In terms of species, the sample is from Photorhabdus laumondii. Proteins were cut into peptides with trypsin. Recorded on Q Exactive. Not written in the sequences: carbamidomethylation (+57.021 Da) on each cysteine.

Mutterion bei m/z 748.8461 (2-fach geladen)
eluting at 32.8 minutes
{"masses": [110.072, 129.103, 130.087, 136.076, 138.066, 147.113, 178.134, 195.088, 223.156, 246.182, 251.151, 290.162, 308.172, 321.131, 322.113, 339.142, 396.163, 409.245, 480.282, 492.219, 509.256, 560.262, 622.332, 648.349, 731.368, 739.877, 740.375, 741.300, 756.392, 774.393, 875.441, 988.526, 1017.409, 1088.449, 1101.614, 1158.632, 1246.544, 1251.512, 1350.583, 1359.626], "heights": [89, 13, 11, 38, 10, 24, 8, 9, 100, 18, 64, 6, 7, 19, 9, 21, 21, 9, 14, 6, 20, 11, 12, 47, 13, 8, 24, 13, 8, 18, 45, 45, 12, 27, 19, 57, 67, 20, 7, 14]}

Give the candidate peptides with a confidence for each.
  HIGGCTDFEAYVK (confidence 99%)

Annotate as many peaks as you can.
| m/z | ion |
|---|---|
| 110.07 | immonium H |
| 129.10 | y1-H2O |
| 130.09 | y1-NH3 |
| 136.08 | immonium Y |
| 147.11 | y1 |
| 223.16 | a2 |
| 246.18 | y2 |
| 251.15 | b2 |
| 290.16 | b3-H2O |
| 308.17 | b3 |
| 409.25 | y3 |
| 480.28 | y4 |
| 741.30 | b7 |
| 756.39 | y6 |
| 1017.41 | b9 |
| 1088.45 | b10 |
| 1246.54 | y11 |
| 1251.51 | b11 |
| 1350.58 | b12 |
| 1359.63 | y12 |

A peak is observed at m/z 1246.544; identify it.
For m/z 1246.544, the assignment is y11: the last 11 residues (GGCTDFEAYVK), charge 1+.

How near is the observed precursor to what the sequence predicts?
The calculated m/z equals 748.8456; accordingly, the error equals +0.7 ppm.